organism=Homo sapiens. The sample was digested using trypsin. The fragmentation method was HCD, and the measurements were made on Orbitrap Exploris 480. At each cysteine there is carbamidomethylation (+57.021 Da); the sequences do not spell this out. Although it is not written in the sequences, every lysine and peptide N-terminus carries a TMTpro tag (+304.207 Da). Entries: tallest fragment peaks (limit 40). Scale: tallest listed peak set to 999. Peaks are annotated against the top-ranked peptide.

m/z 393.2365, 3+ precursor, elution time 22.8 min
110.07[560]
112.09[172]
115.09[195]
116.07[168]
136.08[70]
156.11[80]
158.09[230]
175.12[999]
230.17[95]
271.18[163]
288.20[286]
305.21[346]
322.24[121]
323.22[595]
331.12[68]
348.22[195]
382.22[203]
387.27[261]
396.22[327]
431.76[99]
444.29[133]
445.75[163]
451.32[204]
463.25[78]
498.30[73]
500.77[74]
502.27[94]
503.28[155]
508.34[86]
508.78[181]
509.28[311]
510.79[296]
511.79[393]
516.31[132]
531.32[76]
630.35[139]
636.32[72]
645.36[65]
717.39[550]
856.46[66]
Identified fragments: 175.12: y1 +R; 288.20: y2 +L; 387.27: y3 +V; 516.31: y4 +E; 630.35: y5 +N; 717.39: y6 +S; 396.22: b4^2+; 445.75: b5^2+ +V; 158.09: y1-17; 271.18: y2-17; 498.30: y4-18; 531.32: b2-17; 645.36: b3-17; 331.12: internal SNE; 112.09: Imm-R-17; 305.21: cleaved tag
Call: RSNEVLR
Probability correct: 0.95
Modifications: only the fixed ones
Molecular formula: C43[13C]7H89N15[15N]2O15
Precursor mass error: -1.9 ppm
Matched intensity: 47%
Cleavages seen: 6 of 6
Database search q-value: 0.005
Neutral mass: 1176.688 Da
Stretches of unproven order: none